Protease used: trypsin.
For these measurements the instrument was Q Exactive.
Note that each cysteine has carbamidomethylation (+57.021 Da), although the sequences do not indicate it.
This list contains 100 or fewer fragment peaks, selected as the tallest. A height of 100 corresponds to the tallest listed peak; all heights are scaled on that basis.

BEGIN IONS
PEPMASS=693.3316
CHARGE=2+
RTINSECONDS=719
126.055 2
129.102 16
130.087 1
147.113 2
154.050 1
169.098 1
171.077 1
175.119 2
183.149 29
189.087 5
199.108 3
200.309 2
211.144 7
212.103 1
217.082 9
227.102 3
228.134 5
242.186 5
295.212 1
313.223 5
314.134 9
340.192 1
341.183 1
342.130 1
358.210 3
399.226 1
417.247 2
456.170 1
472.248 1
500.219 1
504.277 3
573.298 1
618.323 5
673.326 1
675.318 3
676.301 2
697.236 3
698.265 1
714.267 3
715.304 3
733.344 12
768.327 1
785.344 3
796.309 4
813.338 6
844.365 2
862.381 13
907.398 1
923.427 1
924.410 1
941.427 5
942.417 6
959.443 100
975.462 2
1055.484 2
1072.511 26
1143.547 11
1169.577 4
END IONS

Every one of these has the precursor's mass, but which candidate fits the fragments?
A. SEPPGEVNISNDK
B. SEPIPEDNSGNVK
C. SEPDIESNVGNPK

SEPIPEDNSGNVK, listed as B. Number of matched b and y ions: 6 for A, 12 for B and 6 for C.

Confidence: 0.99
Fragment annotation: 129.102 = y1-H2O, 130.087 = y1-NH3, 147.113 = y1, 183.149 = int PI-CO, 189.087 = a2, 199.108 = int EP-CO, 211.144 = int PI, 217.082 = b2, 227.102 = int EP, 314.134 = b3, 342.130 = int PED, 417.247 = y4, 456.170 = int PEDN, 504.277 = y5, 618.323 = y6, 733.344 = y7, 768.327 = b7, 844.365 = y8-H2O, 862.381 = y8, 941.427 = y9-H2O, 942.417 = y9-NH3, 959.443 = y9, 1055.484 = y10-NH3, 1072.511 = y10, 1169.577 = y11
Looks chimeric with: LKAPIECTNPNK [z=2] - 242.186 = b2, 313.223 = b3, 358.210 = y3, 472.248 = y4, 573.298 = y5, 1143.547 = y10